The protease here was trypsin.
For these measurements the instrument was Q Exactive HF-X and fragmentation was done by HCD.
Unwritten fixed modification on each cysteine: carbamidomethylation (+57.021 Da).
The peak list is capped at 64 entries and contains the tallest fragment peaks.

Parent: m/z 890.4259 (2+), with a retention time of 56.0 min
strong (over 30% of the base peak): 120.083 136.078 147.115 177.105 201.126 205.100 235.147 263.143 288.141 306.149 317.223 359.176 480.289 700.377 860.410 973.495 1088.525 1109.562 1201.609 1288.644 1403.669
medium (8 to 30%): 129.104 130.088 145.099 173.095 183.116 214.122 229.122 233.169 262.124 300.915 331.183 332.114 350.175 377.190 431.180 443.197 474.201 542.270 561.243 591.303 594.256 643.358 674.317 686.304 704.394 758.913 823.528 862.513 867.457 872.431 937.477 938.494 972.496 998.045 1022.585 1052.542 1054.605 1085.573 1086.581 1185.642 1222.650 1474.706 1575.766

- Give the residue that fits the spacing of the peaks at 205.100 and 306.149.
  Subtraction gives 101.049, which matches the residue mass of threonine (T) (101.048).

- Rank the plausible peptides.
  GFTADSLDICGYYGLK
Reliability: secure, 99%
Could also be: none in contention

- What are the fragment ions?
  F immonium (120.083); y1-H2O (129.104); y1-NH3 (130.088); Y immonium (136.078); int TA-CO (145.099); y1 (147.115); int TA (173.095); a2 (177.105); int SL-H2O (183.116); int SL (201.126); b2 (205.100); int LD (229.122); b3-H2O (288.141); b3 (306.149); y3 (317.223); b4-H2O (359.176); b4 (377.190); int DSLD (431.180); b5-H2O (474.201); y4 (480.289); b6-H2O (561.243); y5 (643.358); y6 (700.377); y7 (860.410); y8 (973.495); y9 (1088.525); y10 (1201.609); y11 (1288.644); y12 (1403.669); y13 (1474.706); y14 (1575.766)

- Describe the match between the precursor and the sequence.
  The error is +10.5 ppm, given a calculated m/z of 890.4165.